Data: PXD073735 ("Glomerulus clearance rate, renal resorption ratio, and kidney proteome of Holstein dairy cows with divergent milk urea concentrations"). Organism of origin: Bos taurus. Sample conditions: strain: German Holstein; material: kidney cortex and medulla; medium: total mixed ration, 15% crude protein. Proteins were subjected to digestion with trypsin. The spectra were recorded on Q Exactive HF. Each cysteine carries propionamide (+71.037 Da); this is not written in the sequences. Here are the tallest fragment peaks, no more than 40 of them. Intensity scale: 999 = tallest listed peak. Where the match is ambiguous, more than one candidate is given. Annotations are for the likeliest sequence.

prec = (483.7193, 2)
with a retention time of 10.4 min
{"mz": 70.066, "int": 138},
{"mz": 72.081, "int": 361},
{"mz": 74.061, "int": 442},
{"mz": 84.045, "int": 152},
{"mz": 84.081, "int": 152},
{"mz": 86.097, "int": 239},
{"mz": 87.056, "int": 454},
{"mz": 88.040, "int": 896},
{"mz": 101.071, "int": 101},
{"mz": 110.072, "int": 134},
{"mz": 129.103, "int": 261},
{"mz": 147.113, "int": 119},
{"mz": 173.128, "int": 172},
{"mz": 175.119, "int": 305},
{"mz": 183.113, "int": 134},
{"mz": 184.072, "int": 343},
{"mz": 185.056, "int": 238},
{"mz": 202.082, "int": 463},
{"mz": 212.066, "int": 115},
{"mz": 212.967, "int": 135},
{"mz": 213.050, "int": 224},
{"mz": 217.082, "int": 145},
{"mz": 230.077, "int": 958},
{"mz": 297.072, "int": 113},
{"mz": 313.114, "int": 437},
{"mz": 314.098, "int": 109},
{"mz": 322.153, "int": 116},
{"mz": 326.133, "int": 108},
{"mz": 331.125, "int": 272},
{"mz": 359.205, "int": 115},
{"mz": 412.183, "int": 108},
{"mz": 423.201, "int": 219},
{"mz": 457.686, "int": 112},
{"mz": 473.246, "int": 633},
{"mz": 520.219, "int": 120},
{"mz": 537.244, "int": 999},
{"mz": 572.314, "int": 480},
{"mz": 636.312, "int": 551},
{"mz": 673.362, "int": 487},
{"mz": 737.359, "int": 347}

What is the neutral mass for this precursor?
965.424 Da, found by subtracting 1.00728 from the m/z and multiplying the difference by 2.

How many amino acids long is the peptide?
A total of 8 residues.

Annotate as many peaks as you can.
72.081 is V immonium; 74.061 is T immonium; 87.056 is a1; 88.040 is D immonium; 175.119 is y1; 202.082 is a2; 212.066 is b2-H2O; 213.050 is b2-NH3; 217.082 is internal DT; 230.077 is b2; 313.114 is b3-H2O; 314.098 is b3-NH3; 322.153 is y2; 331.125 is b3; 359.205 is y3-CH4SO; 412.183 is b4-H2O; 423.201 is y3; 473.246 is y4-CH4SO; 520.219 is y4-NH3; 537.244 is y4; 572.314 is y5-CH4SO; 636.312 is y5; 673.362 is y6-CH4SO; 737.359 is y6

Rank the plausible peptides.
NDTVNTM(ox)R [0.99]

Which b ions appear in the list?
b2 and b3.

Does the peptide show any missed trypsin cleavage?
None present.

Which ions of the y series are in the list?
y1, y2, y3, y4, y5 and y6.

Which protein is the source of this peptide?
Glycogen phosphorylase, brain form (PYGB, Q3B7M9), residues 236 to 243.